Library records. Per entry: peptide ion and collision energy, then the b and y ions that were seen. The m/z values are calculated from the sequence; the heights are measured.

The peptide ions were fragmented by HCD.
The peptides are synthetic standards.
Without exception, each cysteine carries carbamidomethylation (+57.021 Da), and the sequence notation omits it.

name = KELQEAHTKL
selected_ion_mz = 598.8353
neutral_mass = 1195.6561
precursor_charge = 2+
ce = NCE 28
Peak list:
260.197		25 [y2]
361.245		19 [y3]
469.241		12 [b8^2]
498.303		6 [y4]
533.288		100 [b9^2]
569.341		7 [y5]
628.330		10 [b5]
698.383		15 [y6]
699.367		9 [b6]
826.442		15 [y7]
836.426		35 [b7]
937.474		32 [b8]
939.526		42 [y8]
1068.568		35 [y9]

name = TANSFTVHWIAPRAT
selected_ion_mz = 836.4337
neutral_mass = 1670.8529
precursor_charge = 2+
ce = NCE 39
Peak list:
120.066		3 [y1]
173.092		53 [b2]
287.135		20 [b3]
347.204		5 [y3]
374.167		21 [b4]
444.257		60 [y4]
515.294		77 [y5]
521.235		4 [b5]
622.283		3 [b6]
628.378		69 [y6]
649.854		2 [y11^2]
750.391		2 [y13^2]
814.457		100 [y7]
858.410		10 [b8]
951.516		88 [y8]
1044.490		4 [b9]
1050.584		36 [y9]
1151.632		39 [y10]
1298.700		15 [y11]
1385.732		10 [y12]
1499.775		5 [y13]

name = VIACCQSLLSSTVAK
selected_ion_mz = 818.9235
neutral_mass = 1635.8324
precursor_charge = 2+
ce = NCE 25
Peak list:
147.113		5 [y1]
213.160		46 [b2]
218.150		22 [y2]
284.197		20 [b3]
317.218		11 [y3]
418.266		9 [y4]
444.228		11 [b4]
505.298		21 [y5]
592.330		52 [y6]
597.313		17 [y11^2]
604.258		5 [b5]
677.329		74 [y12^2]
705.414		47 [y7]
712.847		100 [y13^2]
732.317		5 [b6]
769.389		24 [y14^2]
905.530		48 [y9]
932.433		9 [b8]
1033.589		35 [y10]
1045.517		10 [b9]
1193.620		63 [y11]
1353.650		42 [y12]
1424.687		86 [y13]